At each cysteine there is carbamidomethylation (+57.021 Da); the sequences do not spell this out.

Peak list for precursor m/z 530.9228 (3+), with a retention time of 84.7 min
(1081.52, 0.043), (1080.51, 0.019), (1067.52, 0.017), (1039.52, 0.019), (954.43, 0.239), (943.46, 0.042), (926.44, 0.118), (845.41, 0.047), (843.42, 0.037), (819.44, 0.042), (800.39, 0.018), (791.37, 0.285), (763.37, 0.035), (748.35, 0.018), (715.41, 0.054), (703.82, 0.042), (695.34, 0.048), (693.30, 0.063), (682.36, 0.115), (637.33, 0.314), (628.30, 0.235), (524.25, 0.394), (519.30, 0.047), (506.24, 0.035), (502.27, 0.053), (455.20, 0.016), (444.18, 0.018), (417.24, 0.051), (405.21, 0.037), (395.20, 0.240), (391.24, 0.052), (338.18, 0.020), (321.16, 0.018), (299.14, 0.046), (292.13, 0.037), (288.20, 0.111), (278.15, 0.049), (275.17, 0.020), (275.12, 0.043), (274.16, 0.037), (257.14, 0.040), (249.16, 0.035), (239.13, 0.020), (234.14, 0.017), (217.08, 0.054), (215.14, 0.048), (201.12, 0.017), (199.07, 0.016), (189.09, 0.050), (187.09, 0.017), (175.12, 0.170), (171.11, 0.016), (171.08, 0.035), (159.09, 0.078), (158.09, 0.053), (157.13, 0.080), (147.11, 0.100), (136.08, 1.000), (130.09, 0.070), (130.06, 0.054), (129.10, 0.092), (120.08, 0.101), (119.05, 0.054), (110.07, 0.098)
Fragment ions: 136.08 [imm. Y], 157.13 [a2], 158.09 [y1-NH3], 175.12 [y1], 321.16 [y2-NH3], 338.18 [y2], 395.20 [y3], 444.18 [int. DRGD], 506.24 [y4-H2O], 524.25 [y4], 628.30 [b6], 637.33 [y5], 703.82 [y11²⁺], 763.37 [a7], 791.37 [b7], 800.39 [y6], 926.44 [a8], 954.43 [b8], 1039.52 [a9], 1067.52 [b9]
Top candidate: AIDRGDYYLEGYR (99%)
Chemical formula: C71H103N19O23 | Monoisotopic mass: 1589.7474 Da | Explained intensity: 61% | Bonds covered: 8 of 12 | Protein match: Protein-L-isoaspartate O-methyltransferase domain-containing protein 1 (Pcmtd1, P59913) | Taxon: Mus musculus | Observed mass: 1589.747 Da | Order taken from the database: A1-I2, D3-D6

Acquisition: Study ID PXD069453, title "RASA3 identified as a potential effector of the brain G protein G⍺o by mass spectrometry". The sample analysed here came from Mus musculus. The study asks whether activated Gαo directly binds effector proteins in the brain. Gαo complexes were immunopurified from mouse brain lysates pretreated with GDP or GTPγS, with control IgG immunoprecipitations as negative controls, in triplicate, and analysed by LC-MS/MS to find proteins enriched with active Gαo. Sample conditions: material: whole brain lysate immunoprecipitate; treatment: control IgG IP; extract: gel plug in-gel tryptic digest. Proteins were proteolysed with trypsin. These spectra were measured on Q Exactive Plus.